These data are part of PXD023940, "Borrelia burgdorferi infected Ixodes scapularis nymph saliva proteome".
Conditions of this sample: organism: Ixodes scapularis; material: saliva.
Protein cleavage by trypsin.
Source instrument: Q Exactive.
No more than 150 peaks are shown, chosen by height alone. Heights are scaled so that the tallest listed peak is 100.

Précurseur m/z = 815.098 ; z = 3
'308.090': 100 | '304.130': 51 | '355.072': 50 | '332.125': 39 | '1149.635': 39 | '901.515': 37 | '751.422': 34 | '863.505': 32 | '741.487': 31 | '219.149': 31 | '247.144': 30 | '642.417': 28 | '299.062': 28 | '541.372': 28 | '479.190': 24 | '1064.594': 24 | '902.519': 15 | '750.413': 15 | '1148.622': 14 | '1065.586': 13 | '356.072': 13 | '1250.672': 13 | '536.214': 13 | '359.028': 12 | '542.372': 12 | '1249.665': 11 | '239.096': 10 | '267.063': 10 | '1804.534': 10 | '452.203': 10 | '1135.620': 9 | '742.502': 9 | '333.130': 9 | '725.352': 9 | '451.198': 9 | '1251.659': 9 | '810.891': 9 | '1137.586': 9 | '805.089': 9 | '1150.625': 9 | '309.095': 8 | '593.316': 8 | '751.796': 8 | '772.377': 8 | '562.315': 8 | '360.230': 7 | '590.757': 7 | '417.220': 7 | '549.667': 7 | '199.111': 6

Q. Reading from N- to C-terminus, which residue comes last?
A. K, that is, lysine.

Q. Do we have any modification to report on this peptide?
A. Yes. Reportable: carbamidomethylation on C14.

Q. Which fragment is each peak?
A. {"541.372": "y5", "642.417": "y6 +T", "741.487": "y7 +V", "901.515": "y8 +C(cam)", "1064.594": "y9 +Y", "1135.620": "y10 +A", "1249.665": "y11 +N", "1148.622": "y20^2", "247.144": "b2 +FV", "360.230": "b3 +L", "219.149": "a2", "542.372": "y5 iso1", "902.519": "y8 iso1", "1250.672": "y11 iso1"}

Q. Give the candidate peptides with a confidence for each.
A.
1. FVLSYPTSWLNAYC(cam)VTPLALK (0.99)

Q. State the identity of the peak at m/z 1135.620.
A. The peak at m/z 1135.620 is y10: the last 10 residues (AYCVTPLALK), charge 1+.

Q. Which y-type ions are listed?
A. y5, y6, y7, y8, y9, y10, y11 and y20.

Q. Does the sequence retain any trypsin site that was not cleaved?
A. None were missed.

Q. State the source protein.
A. Putative conserved secreted protein (A0A4D5RS57, Ixodes scapularis), residues 274 to 294.